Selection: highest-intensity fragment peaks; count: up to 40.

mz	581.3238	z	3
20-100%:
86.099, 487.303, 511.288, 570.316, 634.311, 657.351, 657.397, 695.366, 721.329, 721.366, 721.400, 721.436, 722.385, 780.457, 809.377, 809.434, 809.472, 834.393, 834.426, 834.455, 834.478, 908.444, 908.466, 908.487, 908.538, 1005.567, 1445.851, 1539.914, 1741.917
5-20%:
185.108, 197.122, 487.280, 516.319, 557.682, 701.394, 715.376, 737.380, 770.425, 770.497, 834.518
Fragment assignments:
487.30 y4
721.37 y6 +SM[+15.9949]
834.46 y7 +L
701.39 y13++
511.29 b5
695.37 b7 +PS
809.43 b8 +N
908.49 b9 +V
1741.92 precursor
86.10 L/I immonium
Rank 1: DKPVAPSNVLSM[+15.9949]AQLR
How sure: 0.99
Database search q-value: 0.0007
Order taken from the database: D1-P3, V4-A5, P6-S7, S11-M12, A13-R16

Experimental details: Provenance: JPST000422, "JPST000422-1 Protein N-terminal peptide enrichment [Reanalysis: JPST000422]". The sample: run type: fraction series; organism: Homo sapiens; strain: HEK293T; material: cells; extract: TrypN digest, SCX salt gradient fractionation; fraction: SCX fraction 28. The digestion used trypsin. Instrument of acquisition: Orbitrap Fusion Lumos.